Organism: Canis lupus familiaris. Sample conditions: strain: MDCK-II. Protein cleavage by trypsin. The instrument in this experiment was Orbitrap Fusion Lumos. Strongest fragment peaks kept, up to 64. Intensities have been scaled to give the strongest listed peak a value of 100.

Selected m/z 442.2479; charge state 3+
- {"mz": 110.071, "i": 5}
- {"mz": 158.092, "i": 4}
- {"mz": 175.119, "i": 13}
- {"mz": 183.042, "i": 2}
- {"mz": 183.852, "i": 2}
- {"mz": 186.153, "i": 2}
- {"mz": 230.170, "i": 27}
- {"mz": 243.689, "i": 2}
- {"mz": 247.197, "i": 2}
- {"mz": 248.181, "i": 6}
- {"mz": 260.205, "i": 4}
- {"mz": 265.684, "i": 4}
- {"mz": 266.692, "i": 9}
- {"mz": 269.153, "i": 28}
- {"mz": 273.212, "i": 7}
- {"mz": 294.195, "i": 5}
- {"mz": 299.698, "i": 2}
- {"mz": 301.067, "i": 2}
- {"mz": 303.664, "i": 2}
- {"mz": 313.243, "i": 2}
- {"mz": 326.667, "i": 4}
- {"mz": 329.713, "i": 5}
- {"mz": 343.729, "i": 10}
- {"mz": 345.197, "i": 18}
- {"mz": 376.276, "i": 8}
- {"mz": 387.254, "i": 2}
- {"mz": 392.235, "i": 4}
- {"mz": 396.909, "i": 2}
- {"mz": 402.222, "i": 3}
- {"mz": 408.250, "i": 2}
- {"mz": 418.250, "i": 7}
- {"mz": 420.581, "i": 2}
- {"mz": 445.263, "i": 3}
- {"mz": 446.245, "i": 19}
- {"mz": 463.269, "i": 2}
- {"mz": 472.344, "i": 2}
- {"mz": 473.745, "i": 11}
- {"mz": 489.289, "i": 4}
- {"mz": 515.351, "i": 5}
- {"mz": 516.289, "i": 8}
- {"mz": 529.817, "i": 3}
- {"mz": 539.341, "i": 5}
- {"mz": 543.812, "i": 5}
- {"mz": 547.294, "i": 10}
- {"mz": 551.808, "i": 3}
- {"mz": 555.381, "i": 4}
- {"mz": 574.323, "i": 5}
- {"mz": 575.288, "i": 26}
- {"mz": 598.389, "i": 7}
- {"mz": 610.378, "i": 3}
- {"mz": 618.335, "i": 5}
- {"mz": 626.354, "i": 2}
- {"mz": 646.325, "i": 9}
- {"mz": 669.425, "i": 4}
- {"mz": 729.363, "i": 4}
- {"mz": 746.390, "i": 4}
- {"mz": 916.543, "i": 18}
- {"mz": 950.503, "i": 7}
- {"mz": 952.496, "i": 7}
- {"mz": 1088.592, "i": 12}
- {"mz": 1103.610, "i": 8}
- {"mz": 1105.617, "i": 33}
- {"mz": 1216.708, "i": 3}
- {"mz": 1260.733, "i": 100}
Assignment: [+229.1629]-DTEAM[+15.9949]K[+229.1629]R
Match confidence: 99%
Modified residues: a TMT 6/10/11-plex tag on the N-terminus, oxidation on M5 and a TMT 6/10/11-plex tag on K6; Theoretical neutral mass: 1323.7222 Da; Share of listed intensity explained: 31%; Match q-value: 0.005; Neutral mass: 1323.722 Da; Stretches of unproven order: none
Ion assignments:
175.119	y1
266.692	y2(2+)
345.197	b1
446.245	b2
575.288	b3
646.325	b4
158.092	y1-NH3
515.351	y2-NH3
916.543	y6-CH4SO
729.363	b5-CH4SO
418.250	a2
547.294	a3
230.170	whole tag